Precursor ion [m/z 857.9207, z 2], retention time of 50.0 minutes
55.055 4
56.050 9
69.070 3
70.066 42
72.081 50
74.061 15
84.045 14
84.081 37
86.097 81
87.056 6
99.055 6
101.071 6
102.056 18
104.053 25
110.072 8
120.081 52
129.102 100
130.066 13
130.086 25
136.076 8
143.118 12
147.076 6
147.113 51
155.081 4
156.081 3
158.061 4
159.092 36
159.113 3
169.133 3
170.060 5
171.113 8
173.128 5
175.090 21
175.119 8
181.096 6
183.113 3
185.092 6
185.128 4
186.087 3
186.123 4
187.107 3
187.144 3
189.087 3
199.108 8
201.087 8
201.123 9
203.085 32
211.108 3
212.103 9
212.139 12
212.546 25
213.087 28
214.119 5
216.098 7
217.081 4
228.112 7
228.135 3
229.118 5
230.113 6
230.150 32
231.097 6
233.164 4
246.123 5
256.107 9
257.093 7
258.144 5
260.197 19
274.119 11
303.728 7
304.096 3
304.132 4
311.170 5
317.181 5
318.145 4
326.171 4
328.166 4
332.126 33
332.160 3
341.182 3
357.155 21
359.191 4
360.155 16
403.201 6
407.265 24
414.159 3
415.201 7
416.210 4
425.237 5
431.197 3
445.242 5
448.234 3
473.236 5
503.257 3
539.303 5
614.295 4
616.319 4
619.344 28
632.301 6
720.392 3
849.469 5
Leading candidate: WSTKEEFSTPDFIK
Match probability: 0.99
Other possibilities: none found
Mods: none | Molecular formula: C80H115N17O25 | Monoisotopic mass: 1713.8250 Da | Mass error: +1.1 ppm | Share of listed intensity explained: 52% | Bonds covered: 8 of 13 | Organism: Fructobacillus tropaeoli | Residues whose order the peaks leave open: W1-S2, T3-K4, E6-S8, P10-D11
Peak identities: immonium P (70.07) | immonium T (74.06) | immonium E-H2O (84.05) | immonium K-NH3 (84.08) | immonium L/I (86.10) | immonium E (102.06) | immonium F (120.08) | y1-H2O (129.10) | y1-NH3 (130.09) | y1 (147.11) | immonium W (159.09) | a2 (246.12) | b2-H2O (256.11) | y2 (260.20) | b2 (274.12) | int(STK) (317.18) | int(TKE-H2O) (341.18) | b3-H2O (357.16) | int(TKE) (359.19) | int(PDF) (360.16) | y3 (407.27) | int(PDFI) (473.24) | b4 (503.26) | b5-H2O (614.30) | y5 (619.34) | b5 (632.30) | y6 (720.39)

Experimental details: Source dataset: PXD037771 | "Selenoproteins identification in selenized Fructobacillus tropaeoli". Origin (species): Fructobacillus tropaeoli. Conditions of this sample: strain: CRL 2034; material: cell-free extract; medium: MRSf; time: 24 h growth; extract: size-exclusion chromatography selenium peak fraction, trypsin digest. Digestion protease: trypsin. Spectra were recorded on Q Exactive HF using HCD fragmentation.